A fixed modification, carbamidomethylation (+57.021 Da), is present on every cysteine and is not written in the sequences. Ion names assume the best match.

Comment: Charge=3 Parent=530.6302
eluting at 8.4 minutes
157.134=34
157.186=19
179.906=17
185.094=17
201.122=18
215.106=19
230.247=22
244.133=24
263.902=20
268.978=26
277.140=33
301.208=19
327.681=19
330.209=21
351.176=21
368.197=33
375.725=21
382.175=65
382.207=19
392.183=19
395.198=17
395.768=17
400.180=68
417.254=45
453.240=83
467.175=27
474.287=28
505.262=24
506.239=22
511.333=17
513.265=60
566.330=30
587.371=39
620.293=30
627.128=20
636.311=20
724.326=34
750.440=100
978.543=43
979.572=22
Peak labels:
244.133	a3
375.725	y6++
382.175	b4-H2O
400.180	b4
474.287	y4
505.262	internal DLYI
513.265	b5
587.371	y5
750.440	y6
978.543	y8
Peptide: [+42.0106]-TGAQLVDLYIDLVK, probability 35%
Measured neutral mass: 1588.869 Da

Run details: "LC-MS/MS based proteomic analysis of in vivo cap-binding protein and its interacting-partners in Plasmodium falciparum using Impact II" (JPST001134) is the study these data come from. Material from Plasmodium falciparum 3D7 was analysed. Sample details: strain: 3D7. The sample was digested using trypsin. What were the spectra measured on? impact II.